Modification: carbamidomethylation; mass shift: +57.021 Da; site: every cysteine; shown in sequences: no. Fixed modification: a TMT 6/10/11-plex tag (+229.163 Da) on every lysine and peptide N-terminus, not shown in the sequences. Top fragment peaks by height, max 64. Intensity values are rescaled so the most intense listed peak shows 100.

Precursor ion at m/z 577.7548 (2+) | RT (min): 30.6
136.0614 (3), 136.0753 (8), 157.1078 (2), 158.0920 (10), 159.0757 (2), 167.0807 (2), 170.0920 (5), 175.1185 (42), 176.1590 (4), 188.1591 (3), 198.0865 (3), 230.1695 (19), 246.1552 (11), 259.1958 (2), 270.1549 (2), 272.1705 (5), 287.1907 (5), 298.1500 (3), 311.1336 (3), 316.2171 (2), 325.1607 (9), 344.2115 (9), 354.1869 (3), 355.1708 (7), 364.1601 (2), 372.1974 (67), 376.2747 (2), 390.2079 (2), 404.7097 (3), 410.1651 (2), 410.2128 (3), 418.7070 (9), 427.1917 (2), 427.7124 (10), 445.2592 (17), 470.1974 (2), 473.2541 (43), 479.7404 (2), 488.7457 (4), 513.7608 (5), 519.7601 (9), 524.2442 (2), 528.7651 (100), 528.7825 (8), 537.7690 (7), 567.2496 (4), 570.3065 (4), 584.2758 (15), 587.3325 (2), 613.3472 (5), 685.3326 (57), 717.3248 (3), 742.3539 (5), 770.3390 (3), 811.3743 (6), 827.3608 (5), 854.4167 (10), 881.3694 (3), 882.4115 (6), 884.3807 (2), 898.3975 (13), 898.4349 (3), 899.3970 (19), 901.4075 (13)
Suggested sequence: GGEPDGS[Phospho]AR (99%)
Calculated monoisotopic mass: 1153.4968 Da
Intensity explained: 66%
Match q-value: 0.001
From protein: La-related protein 1 (LARP1, Q6PKG0)
Protein positions: 46-54
Species: Homo sapiens
Observed mass: 1153.495 Da
Order not fixed by the main ion series: none
Fragment annotation:
* 175.1185 = y1
* 246.1552 = y2
* 287.1907 = b1
* 344.2115 = b2
* 473.2541 = b3
* 570.3065 = b4
* 685.3326 = b5
* 742.3539 = b6
* 157.1078 = y1-H2O
* 158.0920 = y1-NH3
* 372.1974 = y4-H3PO4
* 584.2758 = y6-H3PO4
* 770.3390 = y8-H3PO4
* 811.3743 = b7-H3PO4
* 882.4115 = b8-H3PO4
* 259.1958 = a1
* 316.2171 = a2
* 445.2592 = a3
* 528.7651 = precursor-H3PO4 2+
* 230.1695 = whole tag

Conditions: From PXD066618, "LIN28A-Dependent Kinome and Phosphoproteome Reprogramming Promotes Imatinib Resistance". The sample originates from Homo sapiens. Sample conditions: material: cells; medium: IMDM with GlutaMAX and 10% fetal bovine serum; extract: pSer/pThr phosphopeptides (Ti4+-IMAC). Protein digestion was performed with trypsin. Spectra from Q Exactive Plus, fragmentation method HCD.